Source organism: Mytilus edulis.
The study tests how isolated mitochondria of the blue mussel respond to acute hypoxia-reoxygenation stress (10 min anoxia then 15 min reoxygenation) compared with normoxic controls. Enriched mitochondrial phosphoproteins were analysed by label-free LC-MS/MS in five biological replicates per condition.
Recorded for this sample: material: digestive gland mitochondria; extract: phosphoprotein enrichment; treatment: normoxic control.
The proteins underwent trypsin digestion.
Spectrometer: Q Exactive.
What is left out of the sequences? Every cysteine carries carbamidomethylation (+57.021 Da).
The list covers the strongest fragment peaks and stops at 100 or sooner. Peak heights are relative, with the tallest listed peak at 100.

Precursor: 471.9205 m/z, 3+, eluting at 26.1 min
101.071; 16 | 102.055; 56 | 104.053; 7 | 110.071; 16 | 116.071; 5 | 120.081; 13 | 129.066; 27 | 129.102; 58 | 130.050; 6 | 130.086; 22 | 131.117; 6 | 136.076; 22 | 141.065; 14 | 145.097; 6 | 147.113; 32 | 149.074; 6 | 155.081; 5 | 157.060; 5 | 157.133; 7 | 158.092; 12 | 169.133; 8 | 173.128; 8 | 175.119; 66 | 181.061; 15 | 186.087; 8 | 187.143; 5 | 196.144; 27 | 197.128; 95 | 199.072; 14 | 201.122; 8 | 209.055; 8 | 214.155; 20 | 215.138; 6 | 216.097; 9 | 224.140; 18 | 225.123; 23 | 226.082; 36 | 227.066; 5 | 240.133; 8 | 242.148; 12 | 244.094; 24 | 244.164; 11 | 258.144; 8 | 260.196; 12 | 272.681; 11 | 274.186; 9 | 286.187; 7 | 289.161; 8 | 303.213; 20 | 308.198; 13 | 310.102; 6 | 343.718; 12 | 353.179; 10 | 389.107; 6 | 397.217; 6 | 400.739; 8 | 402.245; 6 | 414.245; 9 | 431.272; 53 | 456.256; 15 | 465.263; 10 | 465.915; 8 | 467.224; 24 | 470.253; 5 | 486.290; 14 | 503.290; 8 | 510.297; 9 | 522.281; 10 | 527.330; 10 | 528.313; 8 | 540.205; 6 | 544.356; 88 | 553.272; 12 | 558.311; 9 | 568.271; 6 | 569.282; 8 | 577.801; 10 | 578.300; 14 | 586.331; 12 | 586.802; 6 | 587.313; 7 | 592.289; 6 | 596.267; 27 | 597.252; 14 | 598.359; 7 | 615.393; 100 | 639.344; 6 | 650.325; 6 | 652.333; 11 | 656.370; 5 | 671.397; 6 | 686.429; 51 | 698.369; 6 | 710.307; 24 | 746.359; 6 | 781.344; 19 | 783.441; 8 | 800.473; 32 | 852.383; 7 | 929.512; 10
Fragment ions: [(175.119, "y1 +R"), (303.213, "y2 +K"), (431.272, "y3 +Q"), (544.356, "y4 +L"), (272.681, "y4++"), (615.393, "y5 +A"), (308.198, "y5++"), (686.429, "y6 +A"), (343.718, "y6++"), (800.473, "y7 +N"), (400.739, "y7++"), (929.512, "y8 +E"), (465.263, "y8++"), (522.281, "y9++ +N"), (586.802, "y10++ +E"), (242.148, "b2 +QL"), (158.092, "y1-NH3"), (286.187, "y2-NH3"), (414.245, "y3-NH3"), (527.330, "y4-NH3"), (783.441, "y7-NH3"), (456.256, "y8-H2O++"), (577.801, "y10-H2O++"), (224.140, "b2-H2O"), (225.123, "b2-NH3"), (353.179, "b3-H2O"), (467.224, "b4-H2O"), (596.267, "b5-H2O"), (597.252, "b5-NH3"), (710.307, "b6-H2O"), (781.344, "b7-H2O"), (852.383, "b8-H2O"), (101.071, "a1"), (214.155, "a2"), (465.915, "prec-H2O+++"), (186.087, "int(NA)"), (216.097, "int(EN-CO)"), (226.082, "int(EN-H2O)"), (244.094, "int(EN)"), (102.055, "imm(E)"), (578.300, "y10-H2O++ 13C")]
Shortlist: {"QLENENAALQKR": 0.99}
Monoisotopic mass: 1412.7372 Da | Share of listed intensity explained: 57% | Bonds covered: 10 of 11 | Protein match: Paramyosin (MEDL_24660, A0A8S3RM96) | Organism: Mytilus edulis | Order not fixed by the main ion series: Q1-L2